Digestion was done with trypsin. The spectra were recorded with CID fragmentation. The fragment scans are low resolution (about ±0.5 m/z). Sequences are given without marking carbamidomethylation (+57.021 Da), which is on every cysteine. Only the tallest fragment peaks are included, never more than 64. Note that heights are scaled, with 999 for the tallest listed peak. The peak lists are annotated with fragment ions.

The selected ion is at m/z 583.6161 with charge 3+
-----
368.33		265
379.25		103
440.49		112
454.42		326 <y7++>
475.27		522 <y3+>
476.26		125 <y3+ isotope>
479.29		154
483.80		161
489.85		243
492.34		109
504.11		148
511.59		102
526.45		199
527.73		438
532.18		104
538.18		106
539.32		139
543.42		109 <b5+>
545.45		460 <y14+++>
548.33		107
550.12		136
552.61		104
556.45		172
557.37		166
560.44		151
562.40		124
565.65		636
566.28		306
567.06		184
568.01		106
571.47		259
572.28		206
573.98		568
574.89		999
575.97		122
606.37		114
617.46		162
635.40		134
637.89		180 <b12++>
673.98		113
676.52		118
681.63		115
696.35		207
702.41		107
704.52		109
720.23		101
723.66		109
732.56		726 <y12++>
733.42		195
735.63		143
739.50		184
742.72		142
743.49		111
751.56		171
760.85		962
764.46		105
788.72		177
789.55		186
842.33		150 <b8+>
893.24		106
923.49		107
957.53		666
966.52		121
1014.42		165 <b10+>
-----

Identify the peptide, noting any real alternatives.
DGLTRPSDGDFLYHR (confidence 0.99)

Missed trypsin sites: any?
No missed sites.

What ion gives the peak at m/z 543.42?
m/z 543.42: b5+, the first 5 residues (DGLTR), charge 1+.

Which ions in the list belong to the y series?
y3, y7, y12 and y14.

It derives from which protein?
VWFA domain-containing protein (A0A8W8MZW5), residues 593 to 607 (not unique: other genes encoding it, 1).